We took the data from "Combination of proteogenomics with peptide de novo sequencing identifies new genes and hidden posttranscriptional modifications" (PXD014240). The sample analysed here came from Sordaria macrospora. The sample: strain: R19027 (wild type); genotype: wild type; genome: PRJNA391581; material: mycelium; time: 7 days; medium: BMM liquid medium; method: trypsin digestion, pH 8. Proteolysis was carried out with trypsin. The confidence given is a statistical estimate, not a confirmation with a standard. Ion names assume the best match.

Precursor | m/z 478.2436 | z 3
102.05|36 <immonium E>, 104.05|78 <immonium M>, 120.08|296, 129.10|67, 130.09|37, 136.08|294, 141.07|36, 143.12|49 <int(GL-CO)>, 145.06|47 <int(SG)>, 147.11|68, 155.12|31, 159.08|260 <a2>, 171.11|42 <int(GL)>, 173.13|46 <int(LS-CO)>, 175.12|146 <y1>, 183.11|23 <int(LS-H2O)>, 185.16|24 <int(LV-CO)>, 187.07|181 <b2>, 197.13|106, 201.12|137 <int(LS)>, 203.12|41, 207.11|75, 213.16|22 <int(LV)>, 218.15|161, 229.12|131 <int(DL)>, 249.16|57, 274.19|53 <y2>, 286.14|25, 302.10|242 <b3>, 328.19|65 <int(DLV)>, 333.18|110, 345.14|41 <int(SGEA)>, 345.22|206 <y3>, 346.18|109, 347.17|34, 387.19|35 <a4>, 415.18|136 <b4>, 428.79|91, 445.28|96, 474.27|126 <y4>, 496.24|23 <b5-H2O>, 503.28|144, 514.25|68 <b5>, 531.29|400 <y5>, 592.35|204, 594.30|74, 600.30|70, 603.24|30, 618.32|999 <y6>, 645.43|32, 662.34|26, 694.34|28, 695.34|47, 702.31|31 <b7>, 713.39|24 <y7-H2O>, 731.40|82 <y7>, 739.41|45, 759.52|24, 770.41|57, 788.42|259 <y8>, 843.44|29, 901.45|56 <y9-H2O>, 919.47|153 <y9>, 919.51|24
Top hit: DADLVMGLSGEAVR
Confidence in the match: 0.99
Modifications: none | Elemental formula: C59H101N17O22S | Matched intensity: 62% | Cleavages seen: 12 of 13 | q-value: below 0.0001 | Source protein: 5-oxoprolinase (SMACR_03136, A0A8S8ZXX1) | Protein positions: 168-181 | Organism: Sordaria macrospora | Neutral mass: 1431.709 Da